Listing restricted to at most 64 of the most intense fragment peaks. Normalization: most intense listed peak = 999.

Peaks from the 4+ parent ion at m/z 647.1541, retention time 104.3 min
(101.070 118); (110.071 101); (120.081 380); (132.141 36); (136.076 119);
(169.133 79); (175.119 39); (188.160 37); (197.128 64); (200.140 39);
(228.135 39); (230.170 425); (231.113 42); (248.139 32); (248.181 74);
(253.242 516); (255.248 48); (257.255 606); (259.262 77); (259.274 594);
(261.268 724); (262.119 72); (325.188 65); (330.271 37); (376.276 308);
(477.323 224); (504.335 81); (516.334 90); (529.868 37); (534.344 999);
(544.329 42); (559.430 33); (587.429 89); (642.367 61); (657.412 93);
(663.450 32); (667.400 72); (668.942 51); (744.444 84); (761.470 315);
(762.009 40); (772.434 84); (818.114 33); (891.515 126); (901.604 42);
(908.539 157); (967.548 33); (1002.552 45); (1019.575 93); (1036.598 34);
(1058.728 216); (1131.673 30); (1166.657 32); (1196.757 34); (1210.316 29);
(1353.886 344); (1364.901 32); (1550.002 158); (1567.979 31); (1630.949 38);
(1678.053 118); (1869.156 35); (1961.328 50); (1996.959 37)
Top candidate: [TMT6plex]-K[TMT6plex]K[TMT6plex]NPPTPVQFNLGTK[TMT6plex]
ID confidence: very strong, 99%
Mods: a TMT 6/10/11-plex tag on the N-terminus, a TMT 6/10/11-plex tag on K1, a TMT 6/10/11-plex tag on K2 and a TMT 6/10/11-plex tag on K15; Calculated mass: 2584.5876 Da; Error: -0.1 ppm; Intensity explained: 53%; Cleavages seen: 9 of 14; Observed mass: 2584.587 Da
Ion assignments: y1 +K[TMT6plex] at 376.276, y2 +T at 477.323, y3 +G at 534.344, y5 +NL at 761.470, y6 +F at 908.539, y7 +Q at 1036.598, b1 +[TMT6plex]-K[TMT6plex] at 587.429, b3 +K[TMT6plex]N at 1058.728, b3++ at 529.868, b6 +PPT at 1353.886, b8 +PV at 1550.002, b9 +Q at 1678.053, y3-H2O at 516.334, y5-NH3 at 744.444, y6-NH3 at 891.515, y7-NH3 at 1019.575, a1 at 559.430, internal-PV-CO at 169.133, internal-PV at 197.128, internal-VQ-CO at 200.140, internal-VQ at 228.135, internal-FN at 262.119, internal-PVQ at 325.188, imm Q at 101.070, imm F at 120.081, cleaved tag at 230.170

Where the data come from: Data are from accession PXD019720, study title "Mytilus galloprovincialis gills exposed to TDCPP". The biological material was derived from Mytilus galloprovincialis. Conditions of this sample: run type: fraction series; material: gills; mixed conditions: control, solvent control (acetone) and TDCPP 10 µg/L at 7 and 28 days; extract: high pH reversed-phase peptide fraction; fraction: fraction 8. Peptides were produced with trypsin as the protease. The peptides were measured on LTQ Orbitrap Elite.